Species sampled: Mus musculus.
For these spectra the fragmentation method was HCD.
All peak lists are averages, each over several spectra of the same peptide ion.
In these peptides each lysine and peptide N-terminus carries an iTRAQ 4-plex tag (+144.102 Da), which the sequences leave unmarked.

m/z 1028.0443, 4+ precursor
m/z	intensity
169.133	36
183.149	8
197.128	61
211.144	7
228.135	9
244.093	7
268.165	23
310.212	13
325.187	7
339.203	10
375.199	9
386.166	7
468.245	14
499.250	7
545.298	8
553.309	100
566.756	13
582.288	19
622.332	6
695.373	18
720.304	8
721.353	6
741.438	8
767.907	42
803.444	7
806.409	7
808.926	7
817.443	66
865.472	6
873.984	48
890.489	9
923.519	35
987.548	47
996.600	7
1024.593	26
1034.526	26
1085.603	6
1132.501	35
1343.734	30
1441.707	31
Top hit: TEPLRPSVPQNGNVLVQPVAAENIPVIPLSDS(+79.97)PPPSR 90%
Modified residues: phosphorylation on S32 | Elemental formula: C176[13C]3H295N49[15N]O58P | Calculated monoisotopic mass: 4108.1480 Da | Order not fixed by the main ion series: T1-E2, P3-R5, P6-V8, P9-N13, P18-V19, A20-I24, P25-I27, P28-D31, P33-R37
Matched peaks: 169.133: int(VP-28) | 183.149: int(PL-28) | 197.128: int(VP) | 211.144: int(PL) | 228.135: int(VQ) | 244.093: int(EN) | 268.165: int(PVA) | 310.212: int(IPV) | 325.187: int(VPQ) | 339.203: int(PVAA) | 375.199: b(2) | 386.166: int(AAEN) | 468.245: int(PVAAE) | 553.309: y(5) | 566.756: y(10)^2+ | 582.288: int(PVAAEN) | 622.332: y(6)-98 | 720.304: y(6) | 721.353: y(13)^2+ | 741.438: b(5) | 767.907: b(13)^2+ | 808.926: b(14)-17^2+ | 817.443: b(14)^2+ | 865.472: b(15)-17^2+ | 873.984: b(15)^2+ | 923.519: b(16)^2+ | 987.548: b(17)^2+ | 996.600: a(8) | 1024.593: b(8) | 1034.526: y(10)-98 | 1085.603: b(19)^2+ | 1132.501: y(10) | 1343.734: y(13)-98 | 1441.707: y(13)